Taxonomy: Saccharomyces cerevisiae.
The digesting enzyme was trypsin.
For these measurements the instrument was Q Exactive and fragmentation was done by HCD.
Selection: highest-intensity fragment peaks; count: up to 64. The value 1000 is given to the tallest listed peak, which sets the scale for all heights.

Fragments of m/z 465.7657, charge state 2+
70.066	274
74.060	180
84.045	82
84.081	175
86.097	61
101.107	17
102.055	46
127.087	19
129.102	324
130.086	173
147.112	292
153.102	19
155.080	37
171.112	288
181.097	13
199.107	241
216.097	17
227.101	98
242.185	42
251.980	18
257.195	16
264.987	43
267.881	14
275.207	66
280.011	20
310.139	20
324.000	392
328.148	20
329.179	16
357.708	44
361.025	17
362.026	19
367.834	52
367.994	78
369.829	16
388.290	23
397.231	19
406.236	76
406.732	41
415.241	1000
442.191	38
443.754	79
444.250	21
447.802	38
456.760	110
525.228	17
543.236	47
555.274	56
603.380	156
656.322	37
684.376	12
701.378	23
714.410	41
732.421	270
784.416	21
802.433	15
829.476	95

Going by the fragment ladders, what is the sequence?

The precursor has m/z 465.7657 and charge 2+, which gives a neutral mass of 929.517 Da.

The y ions, taken from the C-terminus, build up from water plus a proton (19.018):
y1 147.112: +128.094 = K
y2 275.207: +128.095 = K
y3 388.290: +113.083 = L/I
y5 603.380: +215.090 = possibly N + T, or Q + S
y6 732.421: +129.041 = E
y7 829.476: +97.055 = P
Taking the last y ion from MH+ leaves 101.05 = T

Beginning at a proton (1.007), read the b ions from the N-terminus:
b2 199.107: +198.100 = possibly P + T
b3 328.148: +129.041 = E
b5 543.236: +215.088 = possibly N + T, or Q + S
b6 656.322: +113.086 = L/I
b7 784.416: +128.094 = K
Remainder from the last b ion to MH+ minus water: 128.10 = K

The steps fix TPE{215.088}LKK, where a mass stands for residues that they leave open. L stands for leucine or isoleucine, which have the same mass.

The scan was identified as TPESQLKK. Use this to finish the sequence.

215.088: SQ, 215.091 by calculation
Calculated mass 929.518 Da; observed 929.517 Da.

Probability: 99%
What each peak is: 147.112 (y1); 275.207 (y2); 388.290 (y3); 603.380 (y5); 732.421 (y6); 829.476 (y7); 415.241 (y7^2+); 199.107 (b2); 328.148 (b3); 543.236 (b5); 656.322 (b6); 784.416 (b7); 129.102 (y1-H2O); 130.086 (y1-NH3); 257.195 (y2-H2O); 714.410 (y6-H2O); 357.708 (y6-H2O^2+); 406.236 (y7-H2O^2+); 406.732 (y7-NH3^2+); 181.097 (b2-H2O); 310.139 (b3-H2O); 525.228 (b5-H2O); 74.060 (a1); 171.112 (a2); 456.760 (p-H2O^2+); 216.097 (int(SQ)); 227.101 (int(PE)); 242.185 (int(LK)); 329.179 (int(SQL)); 442.191 (int(PESQ)); 555.274 (int(PESQL)); 70.066 (P immonium); 84.045 (E-H2O immonium); 84.081 (K-NH3 immonium); 86.097 (L/I immonium); 101.107 (K immonium); 102.055 (E immonium)